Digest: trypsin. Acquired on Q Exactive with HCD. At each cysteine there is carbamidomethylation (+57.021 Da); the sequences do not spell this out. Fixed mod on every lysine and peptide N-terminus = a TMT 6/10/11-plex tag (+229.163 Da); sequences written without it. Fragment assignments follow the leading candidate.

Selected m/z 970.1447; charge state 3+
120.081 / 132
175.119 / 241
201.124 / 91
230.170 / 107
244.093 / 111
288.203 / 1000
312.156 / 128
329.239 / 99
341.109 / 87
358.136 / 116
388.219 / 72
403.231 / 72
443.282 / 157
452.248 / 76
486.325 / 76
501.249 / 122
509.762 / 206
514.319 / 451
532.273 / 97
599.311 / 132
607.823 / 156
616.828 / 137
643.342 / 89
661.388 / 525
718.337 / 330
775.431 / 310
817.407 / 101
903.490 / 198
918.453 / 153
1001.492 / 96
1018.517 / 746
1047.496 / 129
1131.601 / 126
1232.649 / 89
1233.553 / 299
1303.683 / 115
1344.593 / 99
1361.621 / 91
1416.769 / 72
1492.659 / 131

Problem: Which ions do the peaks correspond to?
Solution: 175.119: y1 +R; 288.203: y2 +I; 403.231: y3 +D; 532.273: y4 +E; 718.337: y6 +GE; 817.407: y7 +V; 918.453: y8 +T; 1047.496: y9 +E; 1233.553: y11 +GE; 1361.621: y12 +Q; 1492.659: y13 +M; 329.239: b1 +V; 443.282: b2 +N; 514.319: b3 +A; 661.388: b4 +F; 775.431: b5 +N; 903.490: b6 +Q; 1018.517: b7 +D; 1131.601: b8 +I; 1232.649: b9 +T; 1303.683: b10 +A; 1416.769: b11 +L; 1344.593: y12-NH3; 1001.492: b7-NH3; 486.325: a3; 201.124: internal-TV; 244.093: internal-QD; 358.136: internal-NQD; 120.081: imm. F; 230.170: intact tag

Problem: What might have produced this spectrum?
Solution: VNAFNQDITALMQGEETVGEEDIR (99%)

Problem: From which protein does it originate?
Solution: Interferon-induced GTP-binding protein Mx1 (MX1, P20591), residues 379 to 402.

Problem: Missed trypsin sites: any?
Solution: None present.

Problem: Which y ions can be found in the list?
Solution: y1, y2, y3, y4, y6, y7, y8, y9, y11, y12 and y13.